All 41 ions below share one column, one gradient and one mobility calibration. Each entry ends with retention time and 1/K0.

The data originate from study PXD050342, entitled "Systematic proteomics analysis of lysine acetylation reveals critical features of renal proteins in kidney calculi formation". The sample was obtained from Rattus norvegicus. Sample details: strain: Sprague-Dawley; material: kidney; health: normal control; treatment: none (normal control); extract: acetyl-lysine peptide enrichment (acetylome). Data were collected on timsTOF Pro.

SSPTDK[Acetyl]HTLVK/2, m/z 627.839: 11.6 min, 1/K0 0.952
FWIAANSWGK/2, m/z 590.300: 43.2 min, 1/K0 0.917
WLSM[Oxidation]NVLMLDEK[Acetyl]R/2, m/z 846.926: 48.0 min, 1/K0 1.079
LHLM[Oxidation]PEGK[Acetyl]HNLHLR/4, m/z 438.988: 18.1 min, 1/K0 0.782
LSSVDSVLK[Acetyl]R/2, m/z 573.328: 28.2 min, 1/K0 0.910
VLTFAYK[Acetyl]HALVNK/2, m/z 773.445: 35.6 min, 1/K0 1.115
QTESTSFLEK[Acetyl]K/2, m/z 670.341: 24.1 min, 1/K0 0.991
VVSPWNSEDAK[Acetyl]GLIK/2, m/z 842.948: 42.3 min, 1/K0 1.082
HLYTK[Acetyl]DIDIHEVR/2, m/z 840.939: 25.5 min, 1/K0 1.144
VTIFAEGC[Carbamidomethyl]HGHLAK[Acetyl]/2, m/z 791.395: 26.9 min, 1/K0 1.123
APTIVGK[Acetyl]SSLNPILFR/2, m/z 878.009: 51.3 min, 1/K0 1.144
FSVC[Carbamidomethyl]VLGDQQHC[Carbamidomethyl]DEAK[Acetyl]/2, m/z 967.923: 34.7 min, 1/K0 1.155
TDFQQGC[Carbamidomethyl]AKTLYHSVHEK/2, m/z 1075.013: 28.6 min, 1/K0 1.258
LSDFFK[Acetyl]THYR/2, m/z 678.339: 29.6 min, 1/K0 1.013
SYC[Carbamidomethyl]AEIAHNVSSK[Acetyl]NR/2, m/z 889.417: 17.8 min, 1/K0 1.171
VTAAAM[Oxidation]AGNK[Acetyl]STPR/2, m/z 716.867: 9.2 min, 1/K0 1.017
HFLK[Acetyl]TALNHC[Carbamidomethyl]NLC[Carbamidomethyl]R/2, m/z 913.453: 22.9 min, 1/K0 1.173
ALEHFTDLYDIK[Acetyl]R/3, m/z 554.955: 40.1 min, 1/K0 0.865
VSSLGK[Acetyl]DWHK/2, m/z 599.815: 16.9 min, 1/K0 0.941
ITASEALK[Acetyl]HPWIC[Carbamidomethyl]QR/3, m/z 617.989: 36.0 min, 1/K0 0.927
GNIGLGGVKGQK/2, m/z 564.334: 6.7 min, 1/K0 0.924
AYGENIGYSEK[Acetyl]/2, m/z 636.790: 25.3 min, 1/K0 0.958
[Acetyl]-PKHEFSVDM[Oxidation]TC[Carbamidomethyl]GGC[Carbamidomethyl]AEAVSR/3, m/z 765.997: 19.7 min, 1/K0 0.933
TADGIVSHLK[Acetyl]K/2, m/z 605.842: 20.8 min, 1/K0 0.983
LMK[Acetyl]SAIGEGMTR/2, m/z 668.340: 27.5 min, 1/K0 0.980
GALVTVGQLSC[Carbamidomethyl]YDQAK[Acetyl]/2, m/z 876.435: 44.7 min, 1/K0 1.104
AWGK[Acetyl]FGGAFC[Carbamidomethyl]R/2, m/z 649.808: 39.7 min, 1/K0 0.960
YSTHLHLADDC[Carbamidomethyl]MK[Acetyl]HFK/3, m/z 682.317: 23.9 min, 1/K0 0.926
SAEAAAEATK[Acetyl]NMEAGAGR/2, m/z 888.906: 19.9 min, 1/K0 1.079
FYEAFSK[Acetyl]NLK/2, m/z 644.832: 35.0 min, 1/K0 0.965
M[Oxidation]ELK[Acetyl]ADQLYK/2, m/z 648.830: 24.5 min, 1/K0 0.985
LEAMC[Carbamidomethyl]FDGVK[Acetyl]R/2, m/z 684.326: 33.4 min, 1/K0 0.959
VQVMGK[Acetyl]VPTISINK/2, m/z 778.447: 41.1 min, 1/K0 1.048
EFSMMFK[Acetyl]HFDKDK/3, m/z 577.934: 35.7 min, 1/K0 0.831
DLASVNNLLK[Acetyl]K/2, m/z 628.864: 40.1 min, 1/K0 0.961
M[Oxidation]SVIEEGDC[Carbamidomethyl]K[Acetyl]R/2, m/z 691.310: 13.8 min, 1/K0 0.965
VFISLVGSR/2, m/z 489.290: 38.1 min, 1/K0 0.868
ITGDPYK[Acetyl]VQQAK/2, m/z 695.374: 17.7 min, 1/K0 0.989
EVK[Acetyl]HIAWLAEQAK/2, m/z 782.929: 33.3 min, 1/K0 1.083
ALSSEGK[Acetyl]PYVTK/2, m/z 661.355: 19.5 min, 1/K0 0.969
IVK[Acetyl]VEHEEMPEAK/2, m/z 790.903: 17.3 min, 1/K0 1.079